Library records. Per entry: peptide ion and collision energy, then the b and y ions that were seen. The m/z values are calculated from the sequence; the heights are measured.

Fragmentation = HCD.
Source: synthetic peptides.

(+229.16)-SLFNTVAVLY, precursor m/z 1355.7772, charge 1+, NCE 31
317.202=7 = b1;430.286=13 = b2;577.355=16 = b3;691.398=24 = b4;792.445=50 = b5;891.514=57 = b6;962.551=100 = b7;1061.619=61 = b8;
1174.703=20 = b9

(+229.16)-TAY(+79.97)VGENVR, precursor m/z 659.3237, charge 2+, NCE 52
175.119=100 = y1;274.187=20 = y2;331.218=44 = b1;388.230=21 = y3;402.255=67 = b2;517.273=2 = y4;574.294=9 = y5;645.285=35 = b3;
673.363=5 = y6;744.353=5 = b4;801.375=6 = b5;987.430=1 = y8

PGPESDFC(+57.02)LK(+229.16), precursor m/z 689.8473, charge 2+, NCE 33
155.081=48 = b2;252.134=6 = b3;376.276=99 = y1;381.177=33 = b4;468.209=5 = b5;489.360=68 = y2;564.284=1 = y7++;583.236=26 = b6;
612.810=74 = y8++;641.321=27 = y9++;649.390=100 = y3;730.304=5 = b7;796.459=95 = y4;890.335=2 = b8;911.486=52 = y5;998.518=84 = y6;
1003.419=2 = b9;1127.560=20 = y7;1224.613=10 = y8;1281.635=13 = y9

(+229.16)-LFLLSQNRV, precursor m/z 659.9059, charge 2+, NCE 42
274.187=8 = y2;343.254=100 = b1;358.706=8 = y6++;388.230=8 = y3;490.323=76 = b2;516.289=6 = y4;601.366=9 = b8++;603.321=12 = y5;
603.407=96 = b3;803.523=21 = b5;829.489=15 = y7;931.581=5 = b6;976.557=35 = y8